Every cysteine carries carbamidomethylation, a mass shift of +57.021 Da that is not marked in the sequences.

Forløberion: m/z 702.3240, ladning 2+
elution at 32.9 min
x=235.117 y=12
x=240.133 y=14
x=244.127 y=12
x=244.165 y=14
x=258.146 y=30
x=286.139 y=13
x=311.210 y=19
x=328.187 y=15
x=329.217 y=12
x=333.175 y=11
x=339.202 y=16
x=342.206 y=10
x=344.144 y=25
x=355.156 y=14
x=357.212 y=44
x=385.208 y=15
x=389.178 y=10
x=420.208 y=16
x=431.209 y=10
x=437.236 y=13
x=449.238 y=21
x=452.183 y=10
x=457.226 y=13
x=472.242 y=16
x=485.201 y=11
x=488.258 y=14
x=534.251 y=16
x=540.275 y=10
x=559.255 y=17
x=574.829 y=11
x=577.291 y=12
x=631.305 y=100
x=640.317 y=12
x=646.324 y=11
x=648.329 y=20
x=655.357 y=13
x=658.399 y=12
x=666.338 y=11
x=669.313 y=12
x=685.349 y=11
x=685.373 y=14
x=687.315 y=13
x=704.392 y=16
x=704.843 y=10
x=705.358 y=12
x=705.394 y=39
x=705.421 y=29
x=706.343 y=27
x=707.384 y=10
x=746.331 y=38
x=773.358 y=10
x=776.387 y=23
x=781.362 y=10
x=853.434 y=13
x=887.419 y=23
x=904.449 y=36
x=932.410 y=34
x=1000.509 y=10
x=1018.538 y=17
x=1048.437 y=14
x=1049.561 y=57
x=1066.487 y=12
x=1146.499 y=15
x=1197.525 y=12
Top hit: VGTVDWDPNSGEK (prob. 99%)
Mods: none; Chemical formula: C60H90N16O23; Precursor mass error: -2.2 ppm; Intensity explained: 32%; Backbone bonds with an ion: 8 of 12; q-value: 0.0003; Measured neutral mass: 1402.633 Da; Order not shown by the fragments: V1-T3, G11-K13
Fragment matches:
| m/z | ion |
|---|---|
| 240.13 | b3-H2O |
| 258.15 | b3 |
| 329.22 | a4 |
| 333.18 | y3 |
| 339.20 | b4-H2O |
| 357.21 | b4 |
| 420.21 | y4 |
| 472.24 | b5 |
| 485.20 | int PNSGE |
| 534.25 | y5 |
| 631.31 | y6 |
| 746.33 | y7 |
| 932.41 | y8 |
| 1146.50 | y10 |
Further peaks fit a co-eluting peptide: GLDVIQQAQSGTGK (2+, m/z 701.37): b3 286.14, b4 385.21, y5 449.24, y6 577.29, y7 648.33, y8 776.39, y9 904.45

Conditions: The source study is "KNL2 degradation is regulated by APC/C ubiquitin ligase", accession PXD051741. The sample originates from Arabidopsis thaliana. The sample: extract: IgG bead affinity purification, in-gel tryptic digest. The proteins had been digested by trypsin. The instrument in this experiment was maXis.